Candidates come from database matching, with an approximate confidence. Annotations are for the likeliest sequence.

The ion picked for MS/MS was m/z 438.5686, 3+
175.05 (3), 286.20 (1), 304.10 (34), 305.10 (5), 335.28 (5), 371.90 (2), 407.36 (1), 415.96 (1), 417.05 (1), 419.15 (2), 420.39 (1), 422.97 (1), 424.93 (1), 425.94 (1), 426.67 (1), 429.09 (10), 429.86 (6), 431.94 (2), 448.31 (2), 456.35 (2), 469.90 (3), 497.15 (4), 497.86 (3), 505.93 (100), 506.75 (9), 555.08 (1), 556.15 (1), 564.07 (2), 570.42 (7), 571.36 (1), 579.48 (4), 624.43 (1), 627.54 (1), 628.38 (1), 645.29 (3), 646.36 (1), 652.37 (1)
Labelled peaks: 175.05 y1 | 304.10 y2 | 335.28 b6(2+) | 448.31 b8(2+) | 505.93 b9(2+) | 579.48 y10(2+) | 645.29 y5 | 646.36 y5+i
Match: RSVIGRPEDQ(+0.98)R, confident, 99%
Modifications: deamidation on Q10
Molecular formula: C53H92N20O19
Bonds covered: 5 of 10
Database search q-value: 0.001
Protein: Large ribosomal subunit protein uL30 (rpmD, P19947)
Residues: 10-20
Protein's organism: Bacillus subtilis
Precursor neutral mass: 1312.684 Da

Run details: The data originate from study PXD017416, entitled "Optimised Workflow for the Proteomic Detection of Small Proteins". Sample organism: Bacillus subtilis subsp. subtilis str. 168. Sample details: strain: 168 trp+; material: cells (intracellular proteins); extract: Lys-C digest; method: LTQ Orbitrap Elite, CID. The spectra were recorded with CID fragmentation. Fragment masses are of low resolution, good to about 0.5 m/z.